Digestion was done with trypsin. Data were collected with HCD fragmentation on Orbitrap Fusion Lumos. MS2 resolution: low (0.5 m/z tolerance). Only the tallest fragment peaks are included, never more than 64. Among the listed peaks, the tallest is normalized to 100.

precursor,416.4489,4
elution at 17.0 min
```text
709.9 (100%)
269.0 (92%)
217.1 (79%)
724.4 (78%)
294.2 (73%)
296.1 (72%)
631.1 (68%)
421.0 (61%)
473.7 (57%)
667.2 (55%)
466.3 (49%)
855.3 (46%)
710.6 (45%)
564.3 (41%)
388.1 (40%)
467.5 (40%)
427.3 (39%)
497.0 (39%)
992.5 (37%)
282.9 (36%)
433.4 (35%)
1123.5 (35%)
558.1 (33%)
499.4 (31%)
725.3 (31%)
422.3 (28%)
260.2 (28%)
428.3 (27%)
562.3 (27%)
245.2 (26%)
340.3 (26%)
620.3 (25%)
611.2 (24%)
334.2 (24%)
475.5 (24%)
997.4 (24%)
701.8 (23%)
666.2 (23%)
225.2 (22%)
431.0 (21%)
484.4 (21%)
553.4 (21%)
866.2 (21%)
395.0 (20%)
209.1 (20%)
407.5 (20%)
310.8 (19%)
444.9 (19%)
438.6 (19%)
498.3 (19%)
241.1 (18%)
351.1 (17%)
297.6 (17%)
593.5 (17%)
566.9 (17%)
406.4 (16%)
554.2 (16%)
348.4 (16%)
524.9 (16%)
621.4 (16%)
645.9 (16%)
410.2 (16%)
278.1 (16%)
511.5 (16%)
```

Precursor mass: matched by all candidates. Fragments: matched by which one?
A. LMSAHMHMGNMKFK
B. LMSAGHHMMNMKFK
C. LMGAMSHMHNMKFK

A fits best.

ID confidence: 99%
Ion assignments:
m/z 217.1: a2
m/z 245.2: b2
m/z 294.2: y2
m/z 334.2: y5++
m/z 421.0: y10+++
m/z 422.3: y3
m/z 473.7: y12+++
m/z 497.0: y8++
m/z 553.4: y4
m/z 562.3: y9++
m/z 631.1: y10++
m/z 666.2: y11++
m/z 667.2: y5
m/z 709.9: y12++
m/z 724.4: y6
m/z 725.3: y6 isotope
m/z 855.3: y7
m/z 992.5: y8
m/z 1123.5: y9